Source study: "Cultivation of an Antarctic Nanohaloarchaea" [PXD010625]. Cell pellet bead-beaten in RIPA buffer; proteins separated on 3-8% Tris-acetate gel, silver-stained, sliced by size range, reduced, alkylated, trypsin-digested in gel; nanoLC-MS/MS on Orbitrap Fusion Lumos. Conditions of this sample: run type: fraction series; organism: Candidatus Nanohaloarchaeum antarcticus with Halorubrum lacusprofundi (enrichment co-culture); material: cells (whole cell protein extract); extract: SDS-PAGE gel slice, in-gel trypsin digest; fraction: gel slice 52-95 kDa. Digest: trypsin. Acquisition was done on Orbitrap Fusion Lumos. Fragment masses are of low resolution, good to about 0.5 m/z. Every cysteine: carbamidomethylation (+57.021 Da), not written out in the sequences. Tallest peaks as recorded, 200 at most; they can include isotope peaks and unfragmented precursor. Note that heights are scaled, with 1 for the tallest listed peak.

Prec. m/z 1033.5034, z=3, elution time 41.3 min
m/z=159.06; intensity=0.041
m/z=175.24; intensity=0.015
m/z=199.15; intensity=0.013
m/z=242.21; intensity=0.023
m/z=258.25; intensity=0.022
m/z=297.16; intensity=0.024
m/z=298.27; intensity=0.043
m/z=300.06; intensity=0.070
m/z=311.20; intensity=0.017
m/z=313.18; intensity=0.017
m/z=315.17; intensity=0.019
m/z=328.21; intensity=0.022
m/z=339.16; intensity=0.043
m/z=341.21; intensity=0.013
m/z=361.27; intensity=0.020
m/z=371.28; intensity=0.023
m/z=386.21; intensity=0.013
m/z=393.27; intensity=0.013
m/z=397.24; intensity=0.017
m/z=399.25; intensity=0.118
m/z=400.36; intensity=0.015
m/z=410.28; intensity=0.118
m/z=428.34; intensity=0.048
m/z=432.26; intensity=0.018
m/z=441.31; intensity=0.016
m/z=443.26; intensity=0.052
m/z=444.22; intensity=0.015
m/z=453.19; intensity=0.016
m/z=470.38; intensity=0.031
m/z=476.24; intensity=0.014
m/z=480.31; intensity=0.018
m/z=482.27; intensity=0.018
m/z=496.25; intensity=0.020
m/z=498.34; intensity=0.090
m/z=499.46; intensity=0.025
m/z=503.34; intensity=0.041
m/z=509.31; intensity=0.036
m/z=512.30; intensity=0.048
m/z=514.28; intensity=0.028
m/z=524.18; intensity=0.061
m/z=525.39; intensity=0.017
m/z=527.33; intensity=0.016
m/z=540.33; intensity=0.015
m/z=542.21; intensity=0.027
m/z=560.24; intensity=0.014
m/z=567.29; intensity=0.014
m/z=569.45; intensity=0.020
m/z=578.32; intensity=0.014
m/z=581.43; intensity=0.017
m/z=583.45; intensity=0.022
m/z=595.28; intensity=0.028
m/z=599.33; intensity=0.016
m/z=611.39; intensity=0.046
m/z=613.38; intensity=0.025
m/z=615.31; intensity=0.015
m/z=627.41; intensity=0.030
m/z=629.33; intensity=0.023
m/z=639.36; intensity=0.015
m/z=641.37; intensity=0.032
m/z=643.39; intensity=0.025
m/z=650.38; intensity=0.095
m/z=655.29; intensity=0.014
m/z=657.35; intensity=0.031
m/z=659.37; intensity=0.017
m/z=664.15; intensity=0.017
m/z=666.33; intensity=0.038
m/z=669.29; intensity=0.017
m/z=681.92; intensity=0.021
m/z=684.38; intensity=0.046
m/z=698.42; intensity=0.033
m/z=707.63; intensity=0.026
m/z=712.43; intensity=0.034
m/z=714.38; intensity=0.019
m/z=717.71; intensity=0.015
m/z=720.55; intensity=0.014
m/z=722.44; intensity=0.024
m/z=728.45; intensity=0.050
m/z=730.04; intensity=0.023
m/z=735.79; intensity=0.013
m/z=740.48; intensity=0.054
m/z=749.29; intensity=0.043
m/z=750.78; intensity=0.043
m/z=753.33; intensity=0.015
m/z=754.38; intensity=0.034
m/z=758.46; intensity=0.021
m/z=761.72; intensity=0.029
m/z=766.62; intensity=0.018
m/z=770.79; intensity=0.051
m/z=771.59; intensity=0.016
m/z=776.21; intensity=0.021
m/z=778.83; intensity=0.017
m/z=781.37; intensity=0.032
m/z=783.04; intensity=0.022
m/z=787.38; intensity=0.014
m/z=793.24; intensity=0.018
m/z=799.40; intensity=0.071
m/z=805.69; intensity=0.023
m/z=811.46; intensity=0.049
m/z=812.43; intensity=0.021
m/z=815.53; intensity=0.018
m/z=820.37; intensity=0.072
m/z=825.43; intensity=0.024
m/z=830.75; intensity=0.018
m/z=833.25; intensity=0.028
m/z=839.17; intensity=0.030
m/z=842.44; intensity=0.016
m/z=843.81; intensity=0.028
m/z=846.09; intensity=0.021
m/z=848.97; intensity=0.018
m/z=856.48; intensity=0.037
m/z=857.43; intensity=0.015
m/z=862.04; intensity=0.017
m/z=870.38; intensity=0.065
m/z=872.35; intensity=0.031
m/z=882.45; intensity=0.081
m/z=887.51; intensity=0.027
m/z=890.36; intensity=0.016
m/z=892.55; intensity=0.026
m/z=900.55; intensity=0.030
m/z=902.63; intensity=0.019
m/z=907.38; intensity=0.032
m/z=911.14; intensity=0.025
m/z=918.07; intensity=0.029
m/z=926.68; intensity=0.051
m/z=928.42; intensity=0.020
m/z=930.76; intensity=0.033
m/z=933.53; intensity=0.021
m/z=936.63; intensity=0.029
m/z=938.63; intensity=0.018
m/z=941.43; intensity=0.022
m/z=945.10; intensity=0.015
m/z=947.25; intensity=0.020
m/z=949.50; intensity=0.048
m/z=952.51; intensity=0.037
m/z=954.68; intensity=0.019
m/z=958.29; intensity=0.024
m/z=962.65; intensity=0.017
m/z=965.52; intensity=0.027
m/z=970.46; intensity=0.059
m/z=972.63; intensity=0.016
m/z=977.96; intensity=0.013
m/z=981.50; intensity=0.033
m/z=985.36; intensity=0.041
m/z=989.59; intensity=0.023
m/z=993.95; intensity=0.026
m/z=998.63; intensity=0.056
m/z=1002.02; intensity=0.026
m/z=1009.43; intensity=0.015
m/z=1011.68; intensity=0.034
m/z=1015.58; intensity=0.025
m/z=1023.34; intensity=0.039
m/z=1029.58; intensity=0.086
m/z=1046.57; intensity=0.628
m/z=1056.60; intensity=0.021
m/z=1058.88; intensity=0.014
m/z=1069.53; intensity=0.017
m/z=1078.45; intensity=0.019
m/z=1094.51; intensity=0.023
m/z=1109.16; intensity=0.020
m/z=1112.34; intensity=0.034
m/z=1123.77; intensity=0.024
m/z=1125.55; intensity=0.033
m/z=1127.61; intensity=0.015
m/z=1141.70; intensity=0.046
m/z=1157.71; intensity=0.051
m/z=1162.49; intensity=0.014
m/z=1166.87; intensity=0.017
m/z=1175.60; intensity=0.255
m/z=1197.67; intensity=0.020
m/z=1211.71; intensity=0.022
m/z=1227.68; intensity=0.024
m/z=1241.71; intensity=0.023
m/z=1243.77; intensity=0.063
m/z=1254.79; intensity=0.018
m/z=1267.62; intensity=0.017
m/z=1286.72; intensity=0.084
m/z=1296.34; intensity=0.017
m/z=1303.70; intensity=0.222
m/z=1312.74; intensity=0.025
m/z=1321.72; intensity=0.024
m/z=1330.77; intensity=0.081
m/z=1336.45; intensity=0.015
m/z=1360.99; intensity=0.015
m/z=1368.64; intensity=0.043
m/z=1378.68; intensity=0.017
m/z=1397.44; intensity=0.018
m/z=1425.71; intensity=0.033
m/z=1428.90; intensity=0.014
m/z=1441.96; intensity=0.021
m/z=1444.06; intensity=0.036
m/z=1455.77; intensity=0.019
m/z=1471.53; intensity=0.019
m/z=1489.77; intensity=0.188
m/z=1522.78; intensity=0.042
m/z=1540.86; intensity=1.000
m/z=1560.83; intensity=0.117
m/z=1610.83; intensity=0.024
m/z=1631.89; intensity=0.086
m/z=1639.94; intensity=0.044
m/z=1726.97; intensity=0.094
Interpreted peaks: y5 at 503.34 | y6 +F at 650.38 | y9 +EAV at 949.50 | y10 +P at 1046.57 | y11 +E at 1175.60 | y12 +Q at 1303.70 | y13 +W at 1489.77 | y14 +A at 1560.83 | y15 +A at 1631.89 | b4 at 399.25 | b5 +V at 498.34 | b6 +L at 611.39 | b7 +E at 740.48 | b8 +A at 811.46 | b9 +D at 926.68 | b13 at 1368.64 | y12-NH3 at 1286.72 | b7-H2O at 722.44 | y10-NH3 or y19-H2O++ at 1029.58 | b4 isotope at 400.36 | b5 isotope at 499.46 | b8 isotope at 812.43
Proposed sequence: ADLVVLEADPTEDVAAWQEPEAVFAAGER
Match confidence: 0.99
Other contenders: none found
PTMs: none | Formula: C137H208N34O48 | Theoretical neutral mass: 3097.4880 Da | Bond coverage: 16 of 28 | Observed mass: 3097.488 Da